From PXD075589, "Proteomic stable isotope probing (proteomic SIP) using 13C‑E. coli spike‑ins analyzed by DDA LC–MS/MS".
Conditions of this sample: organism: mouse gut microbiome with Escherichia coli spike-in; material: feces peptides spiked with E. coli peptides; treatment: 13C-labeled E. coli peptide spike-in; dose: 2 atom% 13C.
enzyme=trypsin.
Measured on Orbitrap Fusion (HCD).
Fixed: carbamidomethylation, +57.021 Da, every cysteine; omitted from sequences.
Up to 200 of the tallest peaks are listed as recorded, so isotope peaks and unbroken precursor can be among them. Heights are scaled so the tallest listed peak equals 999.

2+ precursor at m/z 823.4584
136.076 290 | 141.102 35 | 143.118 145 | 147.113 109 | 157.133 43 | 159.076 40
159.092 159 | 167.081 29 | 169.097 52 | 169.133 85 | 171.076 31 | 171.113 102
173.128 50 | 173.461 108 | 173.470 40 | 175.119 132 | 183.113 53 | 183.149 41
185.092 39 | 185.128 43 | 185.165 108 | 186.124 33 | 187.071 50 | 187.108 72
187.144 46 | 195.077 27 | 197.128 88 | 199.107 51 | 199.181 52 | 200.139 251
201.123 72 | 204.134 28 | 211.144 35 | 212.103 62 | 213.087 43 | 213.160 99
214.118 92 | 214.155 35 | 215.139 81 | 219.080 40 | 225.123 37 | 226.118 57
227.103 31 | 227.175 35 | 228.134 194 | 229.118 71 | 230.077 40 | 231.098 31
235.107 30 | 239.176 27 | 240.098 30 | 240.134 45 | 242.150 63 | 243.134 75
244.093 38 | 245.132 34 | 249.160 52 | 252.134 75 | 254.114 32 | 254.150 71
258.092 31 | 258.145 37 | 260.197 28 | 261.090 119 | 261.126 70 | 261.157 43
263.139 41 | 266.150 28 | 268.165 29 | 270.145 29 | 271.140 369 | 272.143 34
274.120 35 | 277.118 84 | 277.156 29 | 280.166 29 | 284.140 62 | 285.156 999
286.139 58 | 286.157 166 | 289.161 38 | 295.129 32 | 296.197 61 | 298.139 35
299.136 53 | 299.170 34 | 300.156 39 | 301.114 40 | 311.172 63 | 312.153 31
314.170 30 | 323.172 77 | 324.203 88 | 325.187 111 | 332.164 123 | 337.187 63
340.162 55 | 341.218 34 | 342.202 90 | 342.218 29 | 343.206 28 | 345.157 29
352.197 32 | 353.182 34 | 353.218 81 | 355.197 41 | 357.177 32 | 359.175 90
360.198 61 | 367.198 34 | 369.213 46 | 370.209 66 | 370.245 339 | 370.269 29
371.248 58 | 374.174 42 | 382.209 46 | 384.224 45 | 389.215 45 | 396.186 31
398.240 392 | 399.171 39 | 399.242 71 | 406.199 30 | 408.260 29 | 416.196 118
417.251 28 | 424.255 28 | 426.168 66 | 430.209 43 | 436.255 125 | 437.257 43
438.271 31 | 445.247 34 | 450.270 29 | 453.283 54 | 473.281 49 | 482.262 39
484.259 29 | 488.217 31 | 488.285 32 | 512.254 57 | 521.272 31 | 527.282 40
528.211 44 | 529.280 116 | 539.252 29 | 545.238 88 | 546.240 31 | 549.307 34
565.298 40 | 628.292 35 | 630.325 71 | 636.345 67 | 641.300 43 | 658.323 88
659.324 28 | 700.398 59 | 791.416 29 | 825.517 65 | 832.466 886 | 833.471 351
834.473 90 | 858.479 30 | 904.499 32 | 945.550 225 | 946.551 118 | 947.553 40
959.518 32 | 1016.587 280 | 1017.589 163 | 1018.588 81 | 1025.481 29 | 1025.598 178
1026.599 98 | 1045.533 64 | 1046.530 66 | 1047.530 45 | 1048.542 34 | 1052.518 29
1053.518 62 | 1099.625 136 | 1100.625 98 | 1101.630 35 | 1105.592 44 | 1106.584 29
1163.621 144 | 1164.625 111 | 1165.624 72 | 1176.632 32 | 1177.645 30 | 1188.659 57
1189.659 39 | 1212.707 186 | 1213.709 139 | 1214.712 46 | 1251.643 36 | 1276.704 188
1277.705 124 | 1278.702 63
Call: VNGVLM(+15.99)ALPVYLAGGR (confidence 99%)
PTMs: oxidation on M6
Elemental formula: C74H124N20O20S
Theoretical neutral mass: 1644.9021 Da
Matched intensity: 34%
Cleavages seen: 12 of 15
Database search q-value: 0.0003
Residues the ladder does not order: V1-N2, P9-V10
Annotation: [(136.076, "imm(Y)"), (175.119, "y1"), (186.124, "a2"), (214.118, "b2"), (242.150, "int(LAG)"), (254.114, "b3-17"), (271.140, "b3"), (272.143, "b3 13C"), (289.161, "y3"), (299.170, "int(LAGG)"), (332.164, "int(LM(+15.99)A)"), (352.197, "b4-18"), (353.182, "b4-17"), (360.198, "y4"), (370.209, "b4"), (384.224, "int(NGVL)"), (445.247, "int(LM(+15.99)AL)"), (473.281, "y5"), (630.325, "b6"), (636.345, "y6"), (832.466, "y8"), (833.471, "y8 13C"), (834.473, "y8 13C2"), (945.550, "y9"), (946.551, "y9 13C"), (947.553, "y9 13C2"), (1016.587, "y10"), (1017.589, "y10 13C"), (1018.588, "y10 13C2"), (1099.625, "y11-64"), (1100.625, "y11-64 13C"), (1101.630, "y11-64 13C2"), (1163.621, "y11"), (1164.625, "y11 13C"), (1165.624, "y11 13C2"), (1212.707, "y12-64"), (1213.709, "y12-64 13C"), (1214.712, "y12-64 13C2"), (1276.704, "y12"), (1277.705, "y12 13C"), (1278.702, "y12 13C2")]